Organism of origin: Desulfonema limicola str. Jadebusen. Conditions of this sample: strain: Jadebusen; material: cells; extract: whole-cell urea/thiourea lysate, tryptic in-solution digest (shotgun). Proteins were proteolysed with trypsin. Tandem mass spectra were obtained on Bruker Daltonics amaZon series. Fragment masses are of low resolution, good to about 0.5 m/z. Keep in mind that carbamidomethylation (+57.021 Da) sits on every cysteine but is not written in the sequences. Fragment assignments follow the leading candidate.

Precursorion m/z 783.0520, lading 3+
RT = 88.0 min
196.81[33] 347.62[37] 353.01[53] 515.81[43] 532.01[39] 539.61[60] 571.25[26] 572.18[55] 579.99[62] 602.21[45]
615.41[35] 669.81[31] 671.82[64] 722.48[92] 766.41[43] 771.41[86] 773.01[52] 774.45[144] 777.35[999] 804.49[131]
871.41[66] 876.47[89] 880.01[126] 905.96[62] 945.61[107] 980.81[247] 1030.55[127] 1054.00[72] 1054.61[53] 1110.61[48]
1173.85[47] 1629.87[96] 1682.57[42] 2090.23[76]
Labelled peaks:
| m/z | ion |
|---|---|
| 804.49 | y_8 |
| 1030.55 | y_10 |
| 515.81 | y_10 2+ |
| 579.99 | y_11 2+ |
| 615.41 | y_12 2+ |
| 671.82 | y_13 2+ |
| 722.48 | y_14 2+ |
| 1629.87 | y_16 |
| 945.61 | y_18 2+ |
| 876.47 | a_8 |
| 880.01 | y_17 2+ or b_17 2+ |
| 777.35 | parent-H2O 3+ |
Interpretation: QLSEMESVTLAKPEASGETPDK (confidence 90%)
Modifications: none
Formula: C98H163N25O39S
Calculated mass: 2346.1261 Da
Error: +3.4 ppm
Backbone bonds with an ion: 8 of 21
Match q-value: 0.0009
Protein match: Pyruvate:ferredoxin oxidoreductase (por, A0A975B863)
Location: 1165-1186
Taxon: Desulfonema limicola
Neutral mass: 2346.134 Da